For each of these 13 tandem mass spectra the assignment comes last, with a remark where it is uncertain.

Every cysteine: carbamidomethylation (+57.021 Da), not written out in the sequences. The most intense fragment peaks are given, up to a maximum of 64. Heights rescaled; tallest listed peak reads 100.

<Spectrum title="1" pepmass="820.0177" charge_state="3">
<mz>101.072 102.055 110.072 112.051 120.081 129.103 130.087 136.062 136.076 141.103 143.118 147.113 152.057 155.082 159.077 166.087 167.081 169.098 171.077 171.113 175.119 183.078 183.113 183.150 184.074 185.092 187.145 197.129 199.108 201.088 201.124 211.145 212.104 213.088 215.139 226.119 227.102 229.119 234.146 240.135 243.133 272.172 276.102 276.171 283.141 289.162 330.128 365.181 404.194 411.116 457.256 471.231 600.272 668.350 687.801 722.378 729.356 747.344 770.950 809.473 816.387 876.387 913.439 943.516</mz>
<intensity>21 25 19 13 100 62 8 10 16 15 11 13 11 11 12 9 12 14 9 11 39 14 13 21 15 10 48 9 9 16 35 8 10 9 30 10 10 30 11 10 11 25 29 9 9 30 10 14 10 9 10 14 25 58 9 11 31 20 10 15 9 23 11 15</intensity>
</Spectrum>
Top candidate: TLAEELEEFDGSGS[Phospho]PSPEVDNR, probability 0.75; or TLAEELEEFDGS[Phospho]GSPSPEVDNR, probability 0.10
These differ only in where the modification sits.
Annotation, assuming the first:
m/z 175.119: y1+
m/z 289.162: y2+
m/z 404.194: y3+
m/z 729.356: y6+
m/z 365.181: y6++
m/z 816.387: y7+
m/z 913.439: y8+
m/z 215.139: b2+
m/z 197.129: b2-H2O+
m/z 187.145: a2+
m/z 330.128: int. AEE
m/z 102.055: immonium E
m/z 120.081: immonium F

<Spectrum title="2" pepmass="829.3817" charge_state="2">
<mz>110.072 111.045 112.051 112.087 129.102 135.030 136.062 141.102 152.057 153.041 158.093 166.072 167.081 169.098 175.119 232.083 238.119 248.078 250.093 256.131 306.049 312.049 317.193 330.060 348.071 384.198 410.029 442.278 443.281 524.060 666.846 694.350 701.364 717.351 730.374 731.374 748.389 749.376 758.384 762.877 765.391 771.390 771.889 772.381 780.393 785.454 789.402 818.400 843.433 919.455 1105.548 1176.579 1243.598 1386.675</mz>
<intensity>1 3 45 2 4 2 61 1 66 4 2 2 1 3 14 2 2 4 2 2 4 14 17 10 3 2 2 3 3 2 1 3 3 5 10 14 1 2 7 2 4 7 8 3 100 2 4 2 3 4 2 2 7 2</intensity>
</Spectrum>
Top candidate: SAS[Phospho]RASVTTPTSDAAR, probability 0.55; or S[Phospho]ASRASVTTPTSDAAR, probability 0.40
These differ only in where the modification sits.
Annotation, assuming the first:
m/z 175.119: y1+
m/z 317.193: y3+
m/z 717.351: y7+
m/z 818.400: y8+
m/z 919.455: y9+
m/z 1105.548: y11+
m/z 1176.579: y12+
m/z 666.846: y13++
m/z 158.093: y1-NH3+
m/z 701.364: y14-H3PO4++
m/z 384.198: b4-H3PO4+
m/z 843.433: b9-H3PO4+
m/z 1243.598: b13-H3PO4+
m/z 780.393: parent-H3PO4++
m/z 112.087: immonium R-NH3

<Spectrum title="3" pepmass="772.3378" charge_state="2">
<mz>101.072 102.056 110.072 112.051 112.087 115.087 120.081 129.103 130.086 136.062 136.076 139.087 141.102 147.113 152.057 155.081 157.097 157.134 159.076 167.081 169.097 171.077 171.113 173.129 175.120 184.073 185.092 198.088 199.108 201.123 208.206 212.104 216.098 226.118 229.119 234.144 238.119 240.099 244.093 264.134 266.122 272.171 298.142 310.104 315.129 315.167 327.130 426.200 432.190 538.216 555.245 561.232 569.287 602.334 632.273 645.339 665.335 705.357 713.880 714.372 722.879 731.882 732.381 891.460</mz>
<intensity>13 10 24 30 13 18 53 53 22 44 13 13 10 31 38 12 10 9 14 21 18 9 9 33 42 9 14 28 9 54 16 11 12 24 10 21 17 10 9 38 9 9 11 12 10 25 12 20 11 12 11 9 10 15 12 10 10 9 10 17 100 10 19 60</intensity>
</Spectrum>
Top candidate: DIS[Phospho]QEPGYNEALK, probability 0.90
Annotation:
m/z 147.113: y1+
m/z 891.460: y8+
m/z 229.119: b2+
m/z 129.103: y1-H2O+
m/z 130.086: y1-NH3+
m/z 298.142: b3-H3PO4+
m/z 426.200: b4-H3PO4+
m/z 555.245: b5-H3PO4+
m/z 201.123: a2+
m/z 101.072: immonium Q
m/z 102.056: immonium E
m/z 136.076: immonium Y

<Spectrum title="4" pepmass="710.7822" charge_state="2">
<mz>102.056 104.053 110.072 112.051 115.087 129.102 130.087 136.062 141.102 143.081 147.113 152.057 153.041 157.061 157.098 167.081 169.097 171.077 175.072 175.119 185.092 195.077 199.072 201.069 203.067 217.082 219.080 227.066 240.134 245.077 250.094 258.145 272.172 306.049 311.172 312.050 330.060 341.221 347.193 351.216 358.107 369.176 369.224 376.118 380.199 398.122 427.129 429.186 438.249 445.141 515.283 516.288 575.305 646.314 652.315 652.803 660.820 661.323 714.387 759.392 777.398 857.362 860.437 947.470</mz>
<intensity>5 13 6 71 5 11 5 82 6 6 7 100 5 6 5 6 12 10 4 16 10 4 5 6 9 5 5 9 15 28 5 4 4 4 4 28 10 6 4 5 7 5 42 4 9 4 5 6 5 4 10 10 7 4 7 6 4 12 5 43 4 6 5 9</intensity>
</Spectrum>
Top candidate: EDMSTPSHS[Phospho]PPR, probability 0.98
Annotation:
m/z 175.119: y1+
m/z 272.172: y2+
m/z 369.224: y3+
m/z 857.362: y7+
m/z 429.186: y7++
m/z 245.077: b2+
m/z 376.118: b3+
m/z 351.216: y3-H2O+
m/z 438.249: y4-H3PO4+
m/z 575.305: y5-H3PO4+
m/z 759.392: y7-H3PO4+
m/z 380.199: y7-H3PO4++
m/z 860.437: y8-H3PO4+
m/z 947.470: y9-H3PO4+
m/z 227.066: b2-H2O+
m/z 358.107: b3-H2O+
m/z 445.141: b4-H2O+
m/z 102.056: a1+
m/z 217.082: a2+
m/z 104.053: immonium M
m/z 110.072: immonium H

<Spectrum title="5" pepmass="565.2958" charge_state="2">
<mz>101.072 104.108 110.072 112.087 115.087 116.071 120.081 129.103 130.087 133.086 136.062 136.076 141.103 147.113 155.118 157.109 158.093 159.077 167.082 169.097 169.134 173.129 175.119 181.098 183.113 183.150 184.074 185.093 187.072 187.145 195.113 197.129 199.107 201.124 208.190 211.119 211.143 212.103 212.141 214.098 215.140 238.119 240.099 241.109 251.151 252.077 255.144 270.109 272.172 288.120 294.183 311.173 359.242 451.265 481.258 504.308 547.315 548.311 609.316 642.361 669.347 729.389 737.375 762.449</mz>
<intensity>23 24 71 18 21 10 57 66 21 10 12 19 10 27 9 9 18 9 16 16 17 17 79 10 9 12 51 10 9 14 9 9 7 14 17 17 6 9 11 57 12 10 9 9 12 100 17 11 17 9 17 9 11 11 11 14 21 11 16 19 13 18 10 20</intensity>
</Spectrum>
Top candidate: ADTLSPADLAR, probability 0.90
Annotation:
m/z 175.119: y1+
m/z 359.242: y3+
m/z 642.361: y6+
m/z 729.389: y7+
m/z 187.072: b2+
m/z 288.120: b3+
m/z 157.109: y1-H2O+
m/z 158.093: y1-NH3+
m/z 270.109: b3-H2O+
m/z 159.077: a2+
m/z 112.087: immonium R-NH3

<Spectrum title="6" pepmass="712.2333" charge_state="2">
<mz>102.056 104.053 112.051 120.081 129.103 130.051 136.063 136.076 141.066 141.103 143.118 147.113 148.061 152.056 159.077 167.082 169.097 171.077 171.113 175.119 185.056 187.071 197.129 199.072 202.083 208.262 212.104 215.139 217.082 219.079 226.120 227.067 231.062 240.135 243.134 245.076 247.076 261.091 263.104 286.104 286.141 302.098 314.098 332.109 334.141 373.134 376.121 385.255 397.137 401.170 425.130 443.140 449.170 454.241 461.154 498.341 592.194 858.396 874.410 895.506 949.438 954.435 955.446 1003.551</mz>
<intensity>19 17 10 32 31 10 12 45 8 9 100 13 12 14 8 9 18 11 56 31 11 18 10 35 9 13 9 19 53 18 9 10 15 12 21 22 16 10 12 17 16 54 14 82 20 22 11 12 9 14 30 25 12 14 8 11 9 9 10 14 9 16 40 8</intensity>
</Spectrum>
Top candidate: VADDAFDMEDS[Phospho]E, probability 0.99
Annotation:
m/z 148.061: y1+
m/z 171.113: b2+
m/z 286.141: b3+
m/z 401.170: b4+
m/z 130.051: y1-H2O+
m/z 217.082: y2-H3PO4+
m/z 332.109: y3-H3PO4+
m/z 461.154: y4-H3PO4+
m/z 592.194: y5-H3PO4+
m/z 143.118: a2+
m/z 302.098: int. ADD
m/z 334.141: int. DAF
m/z 373.134: int. ADDA
m/z 449.170: int. DDAF
m/z 102.056: immonium E
m/z 104.053: immonium M
m/z 120.081: immonium F

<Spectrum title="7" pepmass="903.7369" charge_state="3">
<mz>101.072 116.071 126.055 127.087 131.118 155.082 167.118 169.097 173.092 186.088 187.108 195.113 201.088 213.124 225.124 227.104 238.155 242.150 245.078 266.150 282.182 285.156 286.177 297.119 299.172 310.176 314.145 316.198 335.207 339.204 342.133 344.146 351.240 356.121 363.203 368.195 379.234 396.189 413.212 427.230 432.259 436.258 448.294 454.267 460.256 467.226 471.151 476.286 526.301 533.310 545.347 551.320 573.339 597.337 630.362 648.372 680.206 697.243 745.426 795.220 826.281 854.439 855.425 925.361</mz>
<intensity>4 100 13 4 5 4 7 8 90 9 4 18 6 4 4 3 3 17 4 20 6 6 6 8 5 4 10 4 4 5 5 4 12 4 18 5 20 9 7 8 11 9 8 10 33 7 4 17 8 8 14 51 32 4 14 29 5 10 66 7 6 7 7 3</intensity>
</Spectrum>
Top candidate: IQGQVAEES[Phospho]PEDSGNDEVPPPPALGP, probability 0.65; or IQGQVAEESPEDS[Phospho]GNDEVPPPPALGP, probability 0.30
These differ only in where the modification sits.
Annotation, assuming the first:
m/z 116.071: y1+
m/z 173.092: y2+
m/z 286.177: y3+
m/z 454.267: y5+
m/z 551.320: y6+
m/z 648.372: y7+
m/z 745.426: y8+
m/z 242.150: b2+
m/z 299.172: b3+
m/z 427.230: b4+
m/z 526.301: b5+
m/z 597.337: b6+
m/z 855.425: b8+
m/z 155.082: y2-H2O+
m/z 339.204: y4-H2O+
m/z 225.124: b2-NH3+
m/z 167.118: int. PP-CO
m/z 169.097: int. PA
m/z 186.088: int. QG
m/z 195.113: int. PP
m/z 201.088: int. AE
m/z 227.104: int. PE
m/z 245.078: int. ED
m/z 266.150: int. PPA
m/z 282.182: int. PAL
m/z 285.156: int. GQV
m/z 314.145: int. QGQ
m/z 342.133: int. PED
m/z 344.146: int. DEV
m/z 363.203: int. PPPA
m/z 379.234: int. PPAL
m/z 413.212: int. QGQV
m/z 436.258: int. PPALG
m/z 460.256: int. PPPPA
m/z 476.286: int. PPPAL
m/z 533.310: int. PPPALG
m/z 573.339: int. PPPPAL
m/z 101.072: immonium Q

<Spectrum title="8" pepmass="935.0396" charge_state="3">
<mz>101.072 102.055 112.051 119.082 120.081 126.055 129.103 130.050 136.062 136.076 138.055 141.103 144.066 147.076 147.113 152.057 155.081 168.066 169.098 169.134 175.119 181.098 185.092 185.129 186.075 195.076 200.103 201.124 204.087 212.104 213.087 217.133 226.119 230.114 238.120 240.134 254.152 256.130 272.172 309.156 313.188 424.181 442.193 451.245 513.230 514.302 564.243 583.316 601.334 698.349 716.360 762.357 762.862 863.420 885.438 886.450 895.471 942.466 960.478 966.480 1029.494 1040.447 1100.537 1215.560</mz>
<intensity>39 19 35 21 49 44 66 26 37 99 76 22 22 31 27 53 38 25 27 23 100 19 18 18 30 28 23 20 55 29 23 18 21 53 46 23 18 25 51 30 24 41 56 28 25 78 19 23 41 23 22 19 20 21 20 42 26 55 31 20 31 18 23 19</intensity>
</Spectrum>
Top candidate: TQTEATSDS[Phospho]YPGTADAS[Phospho]PFDSPLER, probability 0.25; or TQT[Phospho]EATSDSYPGTADAS[Phospho]PFDSPLER, probability 0.15; or TQTEATSDSYPGT[Phospho]ADAS[Phospho]PFDSPLER, probability 0.10; or TQTEATS[Phospho]DSYPGTADAS[Phospho]PFDSPLER, probability 0.10
These differ only in where the modification sits.
Annotation, assuming the first:
m/z 175.119: y1+
m/z 514.302: y4+
m/z 601.334: y5+
m/z 716.360: y6+
m/z 863.420: y7+
m/z 960.478: y8+
m/z 564.243: y9++
m/z 230.114: b2+
m/z 583.316: y5-H2O+
m/z 698.349: y6-H2O+
m/z 942.466: y8-H2O+
m/z 1029.494: y9-H3PO4+
m/z 1100.537: y10-H3PO4+
m/z 1215.560: y11-H3PO4+
m/z 212.104: b2-H2O+
m/z 213.087: b2-NH3+
m/z 442.193: b4-H2O+
m/z 513.230: b5-H2O+
m/z 238.120: int. PGT-H2O
m/z 256.130: int. PGT
m/z 101.072: immonium Q
m/z 102.055: immonium E
m/z 120.081: immonium F
m/z 136.076: immonium Y

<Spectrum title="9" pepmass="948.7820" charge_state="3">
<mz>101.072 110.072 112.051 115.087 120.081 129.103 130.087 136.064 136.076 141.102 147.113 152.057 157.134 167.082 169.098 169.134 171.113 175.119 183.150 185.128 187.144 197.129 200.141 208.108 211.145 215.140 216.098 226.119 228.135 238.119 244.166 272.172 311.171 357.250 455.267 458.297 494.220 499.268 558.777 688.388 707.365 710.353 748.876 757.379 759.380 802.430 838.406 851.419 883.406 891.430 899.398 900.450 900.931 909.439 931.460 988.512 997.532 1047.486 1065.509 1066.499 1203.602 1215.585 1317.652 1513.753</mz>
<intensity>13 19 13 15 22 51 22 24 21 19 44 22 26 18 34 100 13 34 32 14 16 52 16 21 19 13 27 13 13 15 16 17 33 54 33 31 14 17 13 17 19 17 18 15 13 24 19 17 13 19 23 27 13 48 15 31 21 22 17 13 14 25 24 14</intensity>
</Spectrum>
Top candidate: ALGTTHEQASS[Phospho]PAPVNNTWNTETPIK, probability 0.80; or ALGTTHEQAS[Phospho]SPAPVNNTWNTETPIK, probability 0.20
These differ only in where the modification sits.
Annotation, assuming the first:
m/z 147.113: y1+
m/z 357.250: y3+
m/z 458.297: y4+
m/z 688.388: y6+
m/z 802.430: y7+
m/z 988.512: y8+
m/z 1203.602: y10+
m/z 1317.652: y11+
m/z 1513.753: y13+
m/z 757.379: y13++
m/z 185.128: b2+
m/z 710.353: b7+
m/z 838.406: b8+
m/z 909.439: b9+
m/z 129.103: y1-H2O+
m/z 130.087: y1-NH3+
m/z 748.876: y13-NH3++
m/z 891.430: b9-H2O+
m/z 157.134: a2+
m/z 311.171: int. PVN
m/z 101.072: immonium Q
m/z 110.072: immonium H

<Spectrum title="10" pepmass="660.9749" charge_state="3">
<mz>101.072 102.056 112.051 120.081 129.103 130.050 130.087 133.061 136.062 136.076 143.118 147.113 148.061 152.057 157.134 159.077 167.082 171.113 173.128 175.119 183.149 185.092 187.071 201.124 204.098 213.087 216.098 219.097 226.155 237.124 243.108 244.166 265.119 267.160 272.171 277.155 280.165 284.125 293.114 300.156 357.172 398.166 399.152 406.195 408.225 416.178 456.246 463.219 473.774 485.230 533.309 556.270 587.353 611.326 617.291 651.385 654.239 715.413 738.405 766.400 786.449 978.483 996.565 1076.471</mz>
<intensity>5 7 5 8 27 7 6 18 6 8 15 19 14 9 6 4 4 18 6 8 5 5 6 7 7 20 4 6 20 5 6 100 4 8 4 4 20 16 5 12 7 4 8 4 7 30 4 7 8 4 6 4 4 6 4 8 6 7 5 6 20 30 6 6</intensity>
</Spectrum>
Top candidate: NQYTFDS[Phospho]VPPTPGPGVPK, probability 0.55; or NQY[Phospho]TFDSVPPTPGPGVPK, probability 0.15; or NQYT[Phospho]FDSVPPTPGPGVPK, probability 0.15; or NQYTFDSVPPT[Phospho]PGPGVPK, probability 0.05
These differ only in where the modification sits.
Annotation, assuming the first:
m/z 147.113: y1+
m/z 244.166: y2+
m/z 651.385: y7+
m/z 473.774: y10++
m/z 243.108: b2+
m/z 129.103: y1-H2O+
m/z 130.087: y1-NH3+
m/z 226.155: y2-H2O+
m/z 408.225: int. PGPGV
m/z 101.072: immonium Q
m/z 120.081: immonium F
m/z 136.076: immonium Y

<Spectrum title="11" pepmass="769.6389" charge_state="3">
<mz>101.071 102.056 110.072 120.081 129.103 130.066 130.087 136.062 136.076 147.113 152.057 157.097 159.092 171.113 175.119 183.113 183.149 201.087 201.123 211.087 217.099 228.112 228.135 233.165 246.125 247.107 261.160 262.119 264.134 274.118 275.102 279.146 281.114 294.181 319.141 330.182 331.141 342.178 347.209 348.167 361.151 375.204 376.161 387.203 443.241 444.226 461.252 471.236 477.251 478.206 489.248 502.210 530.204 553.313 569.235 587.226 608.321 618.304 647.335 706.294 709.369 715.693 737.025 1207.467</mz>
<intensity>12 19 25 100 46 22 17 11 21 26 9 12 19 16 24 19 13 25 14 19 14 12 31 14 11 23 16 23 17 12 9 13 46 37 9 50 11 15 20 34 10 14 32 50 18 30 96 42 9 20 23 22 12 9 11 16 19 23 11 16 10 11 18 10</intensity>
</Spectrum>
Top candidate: QYS[Phospho]WGVAEVENEEHCDFK, probability 0.90
Annotation:
m/z 147.113: y1+
m/z 294.181: y2+
m/z 569.235: y4+
m/z 706.294: y5+
m/z 1207.467: y9+
m/z 129.103: y1-H2O+
m/z 130.087: y1-NH3+
m/z 274.118: b2-H2O+
m/z 275.102: b2-NH3+
m/z 361.151: b3-H3PO4+
m/z 101.071: a1+
m/z 264.134: a2+
m/z 228.135: int. GVA
m/z 102.056: immonium E
m/z 110.072: immonium H
m/z 120.081: immonium F
m/z 136.076: immonium Y
m/z 159.092: immonium W

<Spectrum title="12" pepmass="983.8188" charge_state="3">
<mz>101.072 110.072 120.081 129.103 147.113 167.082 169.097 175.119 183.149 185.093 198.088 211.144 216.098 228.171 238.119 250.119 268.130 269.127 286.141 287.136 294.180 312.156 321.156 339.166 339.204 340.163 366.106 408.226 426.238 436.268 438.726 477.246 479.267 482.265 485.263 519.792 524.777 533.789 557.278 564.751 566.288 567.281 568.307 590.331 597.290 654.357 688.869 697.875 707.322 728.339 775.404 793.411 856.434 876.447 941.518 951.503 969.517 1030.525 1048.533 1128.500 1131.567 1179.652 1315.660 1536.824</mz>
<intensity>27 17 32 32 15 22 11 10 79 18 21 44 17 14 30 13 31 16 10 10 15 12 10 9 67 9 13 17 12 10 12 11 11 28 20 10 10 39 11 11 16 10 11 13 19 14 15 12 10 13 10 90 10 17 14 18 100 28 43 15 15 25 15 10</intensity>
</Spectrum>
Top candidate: KLGHSEFGLPIQSAAPSTPGT[Phospho]PVDSTFK, probability 0.90; or KLGHSEFGLPIQSAAPST[Phospho]PGTPVDSTFK, probability 0.05
These differ only in where the modification sits.
Annotation, assuming the first:
m/z 147.113: y1+
m/z 294.180: y2+
m/z 482.265: y4+
m/z 597.290: y5+
m/z 793.411: y7+
m/z 1128.500: y10+
m/z 564.751: y10++
m/z 707.322: y13++
m/z 436.268: b4+
m/z 856.434: b8+
m/z 969.517: b9+
m/z 485.263: b9++
m/z 533.789: b10++
m/z 1179.652: b11+
m/z 590.331: b11++
m/z 654.357: b12++
m/z 697.875: b13++
m/z 1536.824: b15+
m/z 129.103: y1-H2O+
m/z 775.404: y7-H2O+
m/z 876.447: y8-H3PO4+
m/z 438.726: y8-H3PO4++
m/z 1030.525: y10-H3PO4+
m/z 1131.567: y11-H3PO4+
m/z 566.288: y11-H3PO4++
m/z 1315.660: y13-H3PO4+
m/z 951.503: b9-H2O+
m/z 688.869: b13-H2O++
m/z 941.518: a9+
m/z 167.082: int. PS-H2O
m/z 169.097: int. AP
m/z 183.149: int. LP-CO
m/z 185.093: int. PS
m/z 198.088: int. QS-H2O
m/z 211.144: int. LP
m/z 216.098: int. QS
m/z 268.130: int. PST-H2O
m/z 269.127: int. QSA-H2O
m/z 286.141: int. PST
m/z 287.136: int. QSA
m/z 312.156: int. PVD
m/z 339.204: int. PIQ
m/z 426.238: int. PIQS
m/z 568.307: int. PIQSAA
m/z 101.072: immonium Q
m/z 110.072: immonium H
m/z 120.081: immonium F

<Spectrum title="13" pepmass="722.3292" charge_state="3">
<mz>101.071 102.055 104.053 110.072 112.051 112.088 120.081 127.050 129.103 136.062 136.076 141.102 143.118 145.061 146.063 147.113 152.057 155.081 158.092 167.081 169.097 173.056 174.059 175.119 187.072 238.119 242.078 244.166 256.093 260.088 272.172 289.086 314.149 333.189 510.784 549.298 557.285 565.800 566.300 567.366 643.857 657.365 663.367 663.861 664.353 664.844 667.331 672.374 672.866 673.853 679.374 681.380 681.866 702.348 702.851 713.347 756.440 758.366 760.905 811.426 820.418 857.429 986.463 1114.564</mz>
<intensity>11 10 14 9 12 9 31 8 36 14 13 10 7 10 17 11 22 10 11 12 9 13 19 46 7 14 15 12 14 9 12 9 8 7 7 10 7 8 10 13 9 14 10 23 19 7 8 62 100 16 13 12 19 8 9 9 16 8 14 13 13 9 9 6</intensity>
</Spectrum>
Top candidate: DGSDATYATGRFS[Phospho]PTGVAGVR, probability 0.80; or DGSDATYAT[Phospho]GRFSPTGVAGVR, probability 0.05
These differ only in where the modification sits.
Annotation, assuming the first:
m/z 175.119: y1+
m/z 756.440: y8+
m/z 173.056: b2+
m/z 260.088: b3+
m/z 158.092: y1-NH3+
m/z 643.857: y13-H3PO4++
m/z 679.374: y14-H3PO4++
m/z 760.905: y15-H3PO4++
m/z 811.426: y16-H3PO4++
m/z 242.078: b3-H2O+
m/z 145.061: a2+
m/z 112.088: immonium R-NH3
m/z 120.081: immonium F
m/z 136.076: immonium Y

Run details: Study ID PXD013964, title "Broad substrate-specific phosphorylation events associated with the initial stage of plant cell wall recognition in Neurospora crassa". Origin (species): Neurospora crassa. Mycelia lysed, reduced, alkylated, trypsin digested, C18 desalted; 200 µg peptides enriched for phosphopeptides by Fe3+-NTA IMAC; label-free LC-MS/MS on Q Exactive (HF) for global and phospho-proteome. Proteins were digested with trypsin.